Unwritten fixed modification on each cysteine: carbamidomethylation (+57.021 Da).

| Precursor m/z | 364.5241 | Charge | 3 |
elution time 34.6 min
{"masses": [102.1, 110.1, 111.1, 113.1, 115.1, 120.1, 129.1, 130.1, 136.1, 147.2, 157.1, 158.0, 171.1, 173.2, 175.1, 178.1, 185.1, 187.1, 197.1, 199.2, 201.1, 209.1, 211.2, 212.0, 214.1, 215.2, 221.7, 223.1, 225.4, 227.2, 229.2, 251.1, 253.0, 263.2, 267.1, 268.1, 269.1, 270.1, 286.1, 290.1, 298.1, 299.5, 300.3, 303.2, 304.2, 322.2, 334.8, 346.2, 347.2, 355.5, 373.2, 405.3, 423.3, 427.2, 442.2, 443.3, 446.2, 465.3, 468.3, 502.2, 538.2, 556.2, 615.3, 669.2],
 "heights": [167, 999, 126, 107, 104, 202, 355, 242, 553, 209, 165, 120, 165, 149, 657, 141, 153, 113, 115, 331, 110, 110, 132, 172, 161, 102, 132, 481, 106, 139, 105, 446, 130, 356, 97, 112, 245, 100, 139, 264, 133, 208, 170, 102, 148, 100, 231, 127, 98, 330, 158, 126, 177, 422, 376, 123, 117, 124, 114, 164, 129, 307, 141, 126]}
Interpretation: HIATLEHDR [very high, 99%]
PTMs: none | Calculated monoisotopic mass: 1090.5520 Da | Precursor error: -1.4 ppm | Explained intensity: 34% | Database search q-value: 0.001 | Order taken from the database: H1-I2
Interpreted peaks: imm(H) = 110.1, y1-18 = 157.1, y1 = 175.1, a2 = 223.1, b2 = 251.1, y2 = 290.1, b3-18 = 304.2, b3 = 322.2, b4-18 = 405.3, b4 = 423.3, y3 = 427.2, y4 = 556.2, y5 = 669.2

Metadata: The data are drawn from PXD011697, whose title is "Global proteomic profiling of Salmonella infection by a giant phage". Sample source (organism): Salmonella phage SPN3US. Sample conditions: material: cells; medium: M9CA medium with glucose. The enzyme used for digestion was trypsin. Measurements were performed with Orbitrap Fusion Lumos as the instrument. The fragment scans are low resolution (about ±0.5 m/z).